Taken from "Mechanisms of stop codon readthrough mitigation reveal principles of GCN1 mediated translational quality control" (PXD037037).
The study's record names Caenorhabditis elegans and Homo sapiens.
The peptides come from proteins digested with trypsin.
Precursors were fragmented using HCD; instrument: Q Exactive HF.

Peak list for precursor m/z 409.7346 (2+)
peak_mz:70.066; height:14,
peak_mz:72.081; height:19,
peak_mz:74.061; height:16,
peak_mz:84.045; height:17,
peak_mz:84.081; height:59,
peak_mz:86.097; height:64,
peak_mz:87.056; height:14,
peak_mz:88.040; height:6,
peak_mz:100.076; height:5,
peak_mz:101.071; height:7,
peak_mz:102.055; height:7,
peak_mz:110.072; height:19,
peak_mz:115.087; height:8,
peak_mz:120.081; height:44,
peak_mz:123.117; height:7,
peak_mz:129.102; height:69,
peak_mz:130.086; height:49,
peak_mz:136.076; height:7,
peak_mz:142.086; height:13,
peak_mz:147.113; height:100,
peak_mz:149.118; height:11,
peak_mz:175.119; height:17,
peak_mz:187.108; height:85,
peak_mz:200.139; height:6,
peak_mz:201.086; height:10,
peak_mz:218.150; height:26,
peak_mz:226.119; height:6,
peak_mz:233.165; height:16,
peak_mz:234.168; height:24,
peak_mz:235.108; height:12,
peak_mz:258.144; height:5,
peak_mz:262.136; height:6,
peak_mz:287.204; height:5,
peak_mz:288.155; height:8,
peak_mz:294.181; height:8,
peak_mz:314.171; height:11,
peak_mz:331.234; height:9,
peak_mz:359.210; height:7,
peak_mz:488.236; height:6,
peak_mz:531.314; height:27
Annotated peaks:
m/z 147.113: y1
m/z 129.102: y1-H2O
m/z 86.097: imm L/I
m/z 84.081: imm K-NH3
m/z 130.086: y1-NH3
m/z 531.314: y5
m/z 218.150: y2
m/z 84.045: imm E-H2O
m/z 74.061: a1
m/z 314.171: internal AEI
m/z 331.234: y3
m/z 288.155: b2
m/z 359.210: y6++
m/z 102.055: imm E
m/z 200.139: y2-H2O
m/z 488.236: b4
Peptide matches:
* TK[Carboxymethyl]AEIAK	likely, 75%
Observed mass: 817.455 Da